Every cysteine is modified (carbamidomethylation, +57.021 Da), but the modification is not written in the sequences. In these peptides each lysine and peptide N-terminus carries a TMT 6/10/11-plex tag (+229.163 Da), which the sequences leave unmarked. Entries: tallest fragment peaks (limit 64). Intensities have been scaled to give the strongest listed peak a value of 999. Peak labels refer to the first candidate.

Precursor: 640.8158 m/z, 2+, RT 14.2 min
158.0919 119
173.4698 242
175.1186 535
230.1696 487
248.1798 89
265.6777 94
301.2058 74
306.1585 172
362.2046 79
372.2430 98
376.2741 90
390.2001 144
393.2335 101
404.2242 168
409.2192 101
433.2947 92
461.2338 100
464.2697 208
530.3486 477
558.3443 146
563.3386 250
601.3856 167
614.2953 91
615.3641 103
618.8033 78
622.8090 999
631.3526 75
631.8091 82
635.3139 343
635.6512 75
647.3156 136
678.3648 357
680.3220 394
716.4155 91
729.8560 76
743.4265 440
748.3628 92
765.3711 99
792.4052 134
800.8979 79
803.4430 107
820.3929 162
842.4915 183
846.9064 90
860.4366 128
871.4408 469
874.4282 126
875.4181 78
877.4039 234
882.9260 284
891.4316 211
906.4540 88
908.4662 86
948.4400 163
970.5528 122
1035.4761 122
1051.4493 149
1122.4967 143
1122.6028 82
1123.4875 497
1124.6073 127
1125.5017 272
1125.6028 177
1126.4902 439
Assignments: 175.1186 [y1 +R], 404.2242 [y4 +ASA], 820.3929 [y7 +WTE], 891.4316 [y8 +A], 390.2001 [b1 +C], 461.2338 [b2 +A], 647.3156 [b3 +W], 748.3628 [b4 +T], 877.4039 [b5 +E], 948.4400 [b6 +A], 1035.4761 [b7 +S], 158.0919 [y1-NH3], 362.2046 [a1], 631.8091 [p-H2O^2], 230.1696 [whole tag]
Candidate: CAWTEASAR
Reliability: near certain
Theoretical neutral mass: 1279.6182 Da; Mass error: -0.9 ppm; Cleavages seen: 8 of 8; Protein: Putative GTP-binding protein (CTHT_0028020, G0S7G1); Residues: 190-198; Protein's organism: Chaetomium thermophilum; Neutral mass: 1279.617 Da; Residues the ladder does not order: none

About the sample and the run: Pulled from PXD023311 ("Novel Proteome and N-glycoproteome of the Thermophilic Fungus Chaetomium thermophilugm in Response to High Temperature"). Organism: Thermochaetoides thermophila. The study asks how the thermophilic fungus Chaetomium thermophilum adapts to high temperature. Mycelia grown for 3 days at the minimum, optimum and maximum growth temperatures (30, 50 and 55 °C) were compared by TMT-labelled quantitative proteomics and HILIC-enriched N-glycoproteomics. Recorded for this sample: strain: CGMCC 3.17990; material: mycelium; medium: CCM medium; time: 3 days growth; temperature: 30, 50 and 55 °C mixed in one TMT set; fraction: 1. Proteins were cut into peptides with trypsin. Data were collected with HCD fragmentation on Q Exactive Plus.